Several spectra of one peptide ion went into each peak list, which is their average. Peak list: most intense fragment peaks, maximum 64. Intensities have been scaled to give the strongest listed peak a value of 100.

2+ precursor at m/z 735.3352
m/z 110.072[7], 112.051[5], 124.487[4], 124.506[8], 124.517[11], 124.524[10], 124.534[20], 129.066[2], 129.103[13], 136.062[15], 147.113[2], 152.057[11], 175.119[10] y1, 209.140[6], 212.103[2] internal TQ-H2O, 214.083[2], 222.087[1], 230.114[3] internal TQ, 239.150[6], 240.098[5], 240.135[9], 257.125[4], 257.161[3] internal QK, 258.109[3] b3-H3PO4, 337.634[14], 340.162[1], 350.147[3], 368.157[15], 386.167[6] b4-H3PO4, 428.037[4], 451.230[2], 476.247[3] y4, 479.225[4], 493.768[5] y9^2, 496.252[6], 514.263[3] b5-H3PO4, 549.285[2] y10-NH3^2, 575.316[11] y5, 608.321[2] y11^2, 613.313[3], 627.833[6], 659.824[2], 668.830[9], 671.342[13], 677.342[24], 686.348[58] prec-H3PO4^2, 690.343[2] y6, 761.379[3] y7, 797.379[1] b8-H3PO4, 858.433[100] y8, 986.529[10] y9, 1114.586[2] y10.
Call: S(ph)STQKPADVTAER, likely, 75%; alternatively SS(ph)TQKPADVTAER, long shot, 20%
Too few site-determining ions to place the modification firmly.
Protein's organism: Escherichia coli

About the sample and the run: Organism of origin: Escherichia coli. Peptides were fragmented with HCD.